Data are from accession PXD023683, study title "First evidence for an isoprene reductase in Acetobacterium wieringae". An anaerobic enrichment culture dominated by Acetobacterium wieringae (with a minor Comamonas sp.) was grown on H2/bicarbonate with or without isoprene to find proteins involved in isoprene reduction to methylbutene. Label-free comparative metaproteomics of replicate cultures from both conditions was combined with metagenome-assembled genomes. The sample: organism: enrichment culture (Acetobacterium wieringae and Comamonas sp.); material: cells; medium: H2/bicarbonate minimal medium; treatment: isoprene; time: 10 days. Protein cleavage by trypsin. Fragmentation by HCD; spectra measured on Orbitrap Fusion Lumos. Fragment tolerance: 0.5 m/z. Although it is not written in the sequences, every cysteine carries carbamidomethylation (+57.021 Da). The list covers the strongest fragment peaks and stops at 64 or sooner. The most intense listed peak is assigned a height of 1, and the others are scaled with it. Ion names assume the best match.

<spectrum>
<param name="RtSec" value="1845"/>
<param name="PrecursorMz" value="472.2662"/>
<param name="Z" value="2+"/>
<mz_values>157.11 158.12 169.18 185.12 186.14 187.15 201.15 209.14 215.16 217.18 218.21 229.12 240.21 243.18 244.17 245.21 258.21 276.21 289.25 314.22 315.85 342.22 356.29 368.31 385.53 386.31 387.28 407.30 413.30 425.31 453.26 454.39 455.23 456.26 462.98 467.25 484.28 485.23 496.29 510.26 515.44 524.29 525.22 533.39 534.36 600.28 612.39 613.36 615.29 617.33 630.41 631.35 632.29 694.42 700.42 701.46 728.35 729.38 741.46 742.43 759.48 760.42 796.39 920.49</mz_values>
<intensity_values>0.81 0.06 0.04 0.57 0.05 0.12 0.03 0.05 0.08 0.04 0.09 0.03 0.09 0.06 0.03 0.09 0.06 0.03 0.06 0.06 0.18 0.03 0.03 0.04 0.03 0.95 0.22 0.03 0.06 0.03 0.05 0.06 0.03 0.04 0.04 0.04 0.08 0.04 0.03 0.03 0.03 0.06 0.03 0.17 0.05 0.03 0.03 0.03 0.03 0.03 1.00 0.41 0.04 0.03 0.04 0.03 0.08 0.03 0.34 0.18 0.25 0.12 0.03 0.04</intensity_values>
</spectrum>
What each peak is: y6 630.41; y4 386.31; a2 157.11; b2 185.12; y6 iso1 631.35; y7 759.48; y4 iso1 387.28; y6++ 315.85; y5 533.39; y7 iso1 760.42; y2 218.21; b3 314.22; y3 289.25; y5 iso1 534.36; y4-H2O 368.31; y2-NH3 201.15; y6-NH3 613.36; y6-H2O 612.39
Best match: ALEPFPAAK
Confidence in the match: firm, 99%
Mods: none
Chemical formula: C45H70N10O12
Theoretical neutral mass: 942.5175 Da
Share of listed intensity explained: 67%
Backbone bonds with an ion: 6 of 8
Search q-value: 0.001
Measured neutral mass: 942.518 Da
Residues the ladder does not order: A1-L2, A8-K9